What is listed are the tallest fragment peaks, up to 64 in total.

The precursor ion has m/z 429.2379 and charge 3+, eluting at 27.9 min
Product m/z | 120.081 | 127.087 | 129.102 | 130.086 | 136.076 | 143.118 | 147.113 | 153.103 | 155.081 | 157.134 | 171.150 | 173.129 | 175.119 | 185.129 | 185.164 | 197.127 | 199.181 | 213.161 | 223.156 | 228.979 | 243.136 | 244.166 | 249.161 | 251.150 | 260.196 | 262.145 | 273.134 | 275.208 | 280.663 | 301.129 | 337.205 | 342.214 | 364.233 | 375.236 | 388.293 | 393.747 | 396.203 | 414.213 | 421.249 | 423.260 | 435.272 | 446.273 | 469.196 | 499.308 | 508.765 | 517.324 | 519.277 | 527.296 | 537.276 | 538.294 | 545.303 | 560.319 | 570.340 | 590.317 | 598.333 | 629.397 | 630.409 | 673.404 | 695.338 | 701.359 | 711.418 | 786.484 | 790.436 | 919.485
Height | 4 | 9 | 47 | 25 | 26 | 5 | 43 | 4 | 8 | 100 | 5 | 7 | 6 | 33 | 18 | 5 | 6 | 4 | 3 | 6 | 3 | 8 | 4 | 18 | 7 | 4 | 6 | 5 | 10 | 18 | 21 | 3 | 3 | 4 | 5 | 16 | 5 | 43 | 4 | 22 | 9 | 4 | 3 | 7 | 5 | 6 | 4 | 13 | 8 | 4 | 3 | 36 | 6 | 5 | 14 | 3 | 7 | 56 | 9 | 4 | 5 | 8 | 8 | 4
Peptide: LVGPESLAEKDK (firm, 99%)
Theoretical neutral mass: 1284.6925 Da
Precursor mass error: -0.5 ppm
Matched intensity: 22%
Cleavages seen: 8 of 11
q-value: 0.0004
Residues whose order the peaks leave open: L1-V2, S6-L7, E9-K10
Peak identities: y1-H2O (129.102), y1 (147.113), y1-NH3 (130.086), a2 (185.164), y10++ (537.276), y7 (790.436), y9++ (508.765), y5 (590.317), y8 (919.485), y4 (519.277), y2 (262.145), b2 (213.161)

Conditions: Sample details: organism: Metallosphaera javensis; material: whole cells; treatment: none (host monoculture). The digestion used trypsin. The peptide ions were fragmented by HCD; the mass spectrometer was Orbitrap Exploris 480.